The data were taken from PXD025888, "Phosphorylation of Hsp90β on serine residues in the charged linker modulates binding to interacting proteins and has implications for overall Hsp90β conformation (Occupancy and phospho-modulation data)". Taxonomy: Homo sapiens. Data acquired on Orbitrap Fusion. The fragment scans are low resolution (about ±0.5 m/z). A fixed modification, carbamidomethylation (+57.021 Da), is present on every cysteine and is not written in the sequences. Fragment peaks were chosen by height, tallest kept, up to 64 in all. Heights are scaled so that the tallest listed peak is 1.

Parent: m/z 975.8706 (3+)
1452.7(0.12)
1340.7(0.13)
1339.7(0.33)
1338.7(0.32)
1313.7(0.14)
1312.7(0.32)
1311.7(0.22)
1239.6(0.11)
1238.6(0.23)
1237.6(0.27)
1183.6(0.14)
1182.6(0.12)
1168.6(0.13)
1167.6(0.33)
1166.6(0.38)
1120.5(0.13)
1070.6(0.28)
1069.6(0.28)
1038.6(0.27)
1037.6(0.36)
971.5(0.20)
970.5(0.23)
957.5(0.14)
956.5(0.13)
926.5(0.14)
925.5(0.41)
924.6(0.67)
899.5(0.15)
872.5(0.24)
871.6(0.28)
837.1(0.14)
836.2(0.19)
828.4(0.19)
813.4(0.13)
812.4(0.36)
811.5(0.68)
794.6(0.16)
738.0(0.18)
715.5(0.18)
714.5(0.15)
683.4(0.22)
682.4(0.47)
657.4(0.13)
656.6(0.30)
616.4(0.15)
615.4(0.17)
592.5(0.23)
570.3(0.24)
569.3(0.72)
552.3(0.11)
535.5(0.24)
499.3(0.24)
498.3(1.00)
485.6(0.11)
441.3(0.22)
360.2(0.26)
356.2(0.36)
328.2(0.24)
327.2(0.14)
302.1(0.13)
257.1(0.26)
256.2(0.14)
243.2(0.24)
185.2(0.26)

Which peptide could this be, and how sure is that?
- VGAGAPVYLAAVLEYLTAEILELAGNAAR(+10), probability 99%

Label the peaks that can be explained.
185.2 y1
256.2 y2
327.2 y3
328.2 a5
356.2 b5
441.3 y4
498.3 y5
499.3 y5 iso1
535.5 b12²⁺
552.3 b7
569.3 y6
570.3 y6 iso1
656.6 b14²⁺
682.4 y7
683.4 y7 iso1
715.5 b8
738.0 b15²⁺
794.6 b16²⁺
811.5 y8
812.4 y8 iso1
828.4 b9
871.6 b18-H2O²⁺
899.5 b10
924.6 y9
925.5 y9 iso1
970.5 b11
1037.6 y10
1038.6 y10 iso1
1069.6 b12
1166.6 y11
1167.6 y11 iso1
1182.6 b13
1237.6 y12
1238.6 y12 iso1
1311.7 b14
1338.7 y13
1339.7 y13 iso1